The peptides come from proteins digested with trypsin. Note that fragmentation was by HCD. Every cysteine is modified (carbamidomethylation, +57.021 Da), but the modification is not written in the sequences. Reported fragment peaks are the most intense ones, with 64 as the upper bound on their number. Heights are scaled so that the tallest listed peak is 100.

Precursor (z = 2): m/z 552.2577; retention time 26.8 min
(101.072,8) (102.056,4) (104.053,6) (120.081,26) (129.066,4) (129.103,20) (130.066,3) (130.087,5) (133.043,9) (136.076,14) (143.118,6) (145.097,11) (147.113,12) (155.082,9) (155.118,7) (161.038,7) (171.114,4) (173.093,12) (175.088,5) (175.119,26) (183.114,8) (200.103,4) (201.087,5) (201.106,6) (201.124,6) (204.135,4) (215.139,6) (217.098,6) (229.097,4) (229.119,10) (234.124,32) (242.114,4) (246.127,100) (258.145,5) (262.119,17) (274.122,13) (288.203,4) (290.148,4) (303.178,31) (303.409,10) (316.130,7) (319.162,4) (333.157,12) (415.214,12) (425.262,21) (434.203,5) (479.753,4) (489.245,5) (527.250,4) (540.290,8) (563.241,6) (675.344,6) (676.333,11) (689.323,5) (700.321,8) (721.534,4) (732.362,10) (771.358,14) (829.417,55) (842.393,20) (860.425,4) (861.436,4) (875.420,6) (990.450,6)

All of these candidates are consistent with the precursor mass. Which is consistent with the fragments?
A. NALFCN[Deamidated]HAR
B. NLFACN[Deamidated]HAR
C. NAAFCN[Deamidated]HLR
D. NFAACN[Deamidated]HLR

Chosen: D (NFAACN[Deamidated]HLR). Matched b and y fragment ions: 1 for A, 1 for B, 5 for C and 9 for D.

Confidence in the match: 99%
Annotated peaks:
120.08,immonium F
133.04,immonium C(cam)
175.12,y1
234.12,a2
262.12,b2
288.20,y2
290.15,int. FAA
316.13,b3-NH3
333.16,b3
425.26,y3
540.29,y4
700.32,y5
771.36,y6
842.39,y7